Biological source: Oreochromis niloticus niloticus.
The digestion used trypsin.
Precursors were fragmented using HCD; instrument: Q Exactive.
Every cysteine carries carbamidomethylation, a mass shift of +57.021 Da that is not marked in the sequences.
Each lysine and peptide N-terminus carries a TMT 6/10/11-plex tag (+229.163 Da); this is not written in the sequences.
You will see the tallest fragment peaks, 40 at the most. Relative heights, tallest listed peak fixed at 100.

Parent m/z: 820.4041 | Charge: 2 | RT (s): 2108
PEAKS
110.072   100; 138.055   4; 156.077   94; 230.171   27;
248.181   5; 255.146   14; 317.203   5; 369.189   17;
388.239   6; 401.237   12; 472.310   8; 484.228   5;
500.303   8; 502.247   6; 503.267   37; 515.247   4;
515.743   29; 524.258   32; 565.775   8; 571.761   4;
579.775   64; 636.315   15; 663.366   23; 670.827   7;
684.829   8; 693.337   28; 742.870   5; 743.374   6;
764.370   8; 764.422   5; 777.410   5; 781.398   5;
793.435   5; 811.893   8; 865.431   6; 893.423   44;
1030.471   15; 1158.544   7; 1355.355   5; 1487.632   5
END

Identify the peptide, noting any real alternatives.
  SADFNEHQLNVH	0.99

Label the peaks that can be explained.
immonium H at 110.072, y1 at 156.077, b8^2+ at 579.775, b6 at 893.423, b3 at 503.267, b7^2+ at 515.743, b10^2+ at 693.337, intact tag at 230.171, y3 at 369.189, b9^2+ at 636.315, b7 at 1030.471, y2 at 255.146, b10-NH3^2+ at 684.829, precursor-NH3^2+ at 811.893, b8 at 1158.544, a6 at 865.431, b2 at 388.239, b11^2+ isotope at 743.374, b1 at 317.203, b11^2+ at 742.870

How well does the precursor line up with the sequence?
The m/z should be 820.4049 in theory, so the error is -1.0 ppm.

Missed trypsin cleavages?
None were missed.